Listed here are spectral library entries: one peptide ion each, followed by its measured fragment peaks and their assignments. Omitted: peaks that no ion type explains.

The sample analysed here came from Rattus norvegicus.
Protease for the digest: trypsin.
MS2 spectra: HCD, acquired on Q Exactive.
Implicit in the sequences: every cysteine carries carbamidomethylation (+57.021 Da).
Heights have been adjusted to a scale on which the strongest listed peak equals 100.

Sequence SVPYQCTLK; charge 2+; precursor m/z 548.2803
147.113, 29 <y1>; 159.113, 100 <a2>; 187.108, 13 <b2>;
233.128, 47 <int. PY-CO>; 260.196, 6 <y2>; 261.124, 11 <int. PY>;
361.246, 6 <y3>; 389.185, 8 <int. PYQ>; 455.227, 30 <y7²⁺>;
521.276, 14 <y4>; 632.306, 6 <y5-NH3>; 649.336, 26 <y5>;
812.394, 51 <y6>; 909.449, 52 <y7>
Confidence: very high

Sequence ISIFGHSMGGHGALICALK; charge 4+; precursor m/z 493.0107
147.113, 32 <y1>; 157.133, 16 <int. AL-CO>; 167.093, 8 <int. GH-CO>;
173.129, 100 <a2>; 185.129, 9 <int. AL>; 195.088, 17 <int. GH>;
199.180, 37 <int. LI-CO>; 201.123, 34 <b2>; 225.099, 8 <int. HS>;
227.177, 10 <int. LI>; 232.075, 5 <int. CA>; 233.165, 9 <int. IF-CO>;
260.197, 15 <y2>; 261.158, 4 <int. IF>; 264.110, 5 <int. GHS-H2O>;
282.119, 5 <int. GHS>; 331.235, 6 <y3>; 345.159, 5 <int. ICA>;
429.187, 5 <int. FGHS>; 491.264, 12 <y4>; 604.348, 8 <y5>;
626.807, 4 <b13²⁺>; 717.427, 11 <y6>; 754.877, 6 <y15²⁺>;
788.470, 5 <y7>; 845.486, 27 <y8>; 1096.578, 6 <y11>;
1314.660, 6 <y13>
Confidence: very high

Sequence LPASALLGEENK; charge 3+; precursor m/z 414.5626
147.113, 38 <y1>; 256.130, 24 <int. PAS>; 261.155, 48 <y2>;
327.167, 44 <int. PASA>; 351.205, 15 <b4-H2O>; 372.189, 26 <y3-H2O>;
390.198, 14 <y3>; 412.254, 24 <a5>; 422.241, 32 <b5-H2O>;
440.250, 67 <b5>; 525.339, 26 <a6>; 553.333, 32 <b6>;
576.262, 100 <y5>; 689.343, 20 <y6>
Confidence: very high